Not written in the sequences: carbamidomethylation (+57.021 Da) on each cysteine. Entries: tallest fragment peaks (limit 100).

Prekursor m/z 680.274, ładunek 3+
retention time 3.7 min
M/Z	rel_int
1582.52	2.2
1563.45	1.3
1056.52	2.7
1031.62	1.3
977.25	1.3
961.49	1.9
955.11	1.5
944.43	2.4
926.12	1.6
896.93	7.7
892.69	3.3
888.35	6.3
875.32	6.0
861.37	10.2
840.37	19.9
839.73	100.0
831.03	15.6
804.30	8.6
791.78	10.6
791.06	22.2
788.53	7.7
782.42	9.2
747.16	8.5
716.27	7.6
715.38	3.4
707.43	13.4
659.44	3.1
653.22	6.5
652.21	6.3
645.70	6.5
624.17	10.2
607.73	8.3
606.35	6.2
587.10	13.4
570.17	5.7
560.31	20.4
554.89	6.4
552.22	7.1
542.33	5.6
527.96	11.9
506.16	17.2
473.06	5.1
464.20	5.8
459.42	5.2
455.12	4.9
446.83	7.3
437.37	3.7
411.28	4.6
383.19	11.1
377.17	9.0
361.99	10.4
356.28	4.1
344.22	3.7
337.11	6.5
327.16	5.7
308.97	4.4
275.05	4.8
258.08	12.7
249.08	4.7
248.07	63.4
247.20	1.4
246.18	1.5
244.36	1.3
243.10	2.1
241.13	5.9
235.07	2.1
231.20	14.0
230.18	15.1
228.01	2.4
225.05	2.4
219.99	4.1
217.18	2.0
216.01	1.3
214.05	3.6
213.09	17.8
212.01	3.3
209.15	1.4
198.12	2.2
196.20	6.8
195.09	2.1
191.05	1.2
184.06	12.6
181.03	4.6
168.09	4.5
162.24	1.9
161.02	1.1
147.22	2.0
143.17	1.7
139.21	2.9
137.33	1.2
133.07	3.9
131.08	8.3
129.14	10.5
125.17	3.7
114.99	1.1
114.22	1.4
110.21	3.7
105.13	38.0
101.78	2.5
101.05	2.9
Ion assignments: 248.07 [y2 +TK], 377.17 [y3 +E], 464.20 [y4 +S], 624.17 [y5 +C], 506.16 [y8^2+ +HSY], 554.89 [y9^2+ +P], 791.06 [y13^2+], 839.73 [y14^2+ +P], 361.99 [b3 +SCN], 716.27 [b6 +PPC], 653.22 [y11-H2O^2+], 219.99 [a2], 230.18 [b4^2+ or y2-H2O]
Match: SCNPPCSQPHSYCSETK (90%); alternatively SCNPPCSQPHSYCSTEK (5%)
Two adjacent residues could be the other way round.
Chemical formula: C81H123N25O31S3 | Theoretical neutral mass: 2037.7979 Da | Share of listed intensity explained: 35% | Bonds covered: 9 of 16 | Precursor neutral mass: 2037.800 Da

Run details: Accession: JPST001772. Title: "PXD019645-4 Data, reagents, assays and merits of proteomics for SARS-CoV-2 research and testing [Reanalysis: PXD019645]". Spectral libraries for DIA and PRM assays of viral proteins were also generated. Proteins were cut into peptides with trypsin. For these measurements the instrument was Orbitrap Fusion Lumos. Fragment masses are of low resolution, good to about 0.5 m/z.